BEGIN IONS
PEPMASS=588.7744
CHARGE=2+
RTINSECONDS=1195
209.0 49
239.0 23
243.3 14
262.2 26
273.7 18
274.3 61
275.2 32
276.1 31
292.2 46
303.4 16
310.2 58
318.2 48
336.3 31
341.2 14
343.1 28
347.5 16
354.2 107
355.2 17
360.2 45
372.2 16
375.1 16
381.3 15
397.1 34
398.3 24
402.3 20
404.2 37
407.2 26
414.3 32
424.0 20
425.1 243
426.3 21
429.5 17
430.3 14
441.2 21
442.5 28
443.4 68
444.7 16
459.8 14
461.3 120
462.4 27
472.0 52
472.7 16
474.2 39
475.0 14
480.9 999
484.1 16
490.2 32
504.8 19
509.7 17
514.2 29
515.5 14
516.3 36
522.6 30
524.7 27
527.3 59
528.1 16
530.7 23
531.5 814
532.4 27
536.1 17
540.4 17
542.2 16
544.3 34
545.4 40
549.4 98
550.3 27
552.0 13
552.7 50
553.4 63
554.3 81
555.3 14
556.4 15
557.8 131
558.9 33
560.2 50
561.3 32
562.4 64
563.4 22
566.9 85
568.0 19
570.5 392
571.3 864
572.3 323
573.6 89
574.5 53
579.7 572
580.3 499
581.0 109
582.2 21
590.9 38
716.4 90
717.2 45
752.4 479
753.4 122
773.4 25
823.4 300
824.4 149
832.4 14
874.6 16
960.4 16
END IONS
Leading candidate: DTHAYQGTQR, probability 99%
Share of listed intensity explained: 47% | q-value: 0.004 | Observed mass: 1175.534 Da | Residues whose order the peaks leave open: Y5-Q6, T8-R10
Peak identities: b3-H2O = 336.3 | b3 = 354.2 | b3+i = 355.2 | y3 = 404.2 | b4-H2O = 407.2 | b4 = 425.1 | b4+i = 426.3 | y4 = 461.3 | y4+i = 462.4 | y8²⁺ = 480.9 | y9²⁺ = 531.5 | precursor-H2O²⁺ = 579.7 | b6 = 716.4 | b6+i = 717.2 | y6 = 752.4 | y6+i = 753.4 | b7 = 773.4 | y7 = 823.4 | y7+i = 824.4

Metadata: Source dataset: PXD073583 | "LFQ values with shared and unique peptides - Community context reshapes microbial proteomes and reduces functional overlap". Proteins were subjected to digestion with trypsin. MS2 fragmentation method: CID. Fragment masses are of low resolution, good to about 0.5 m/z.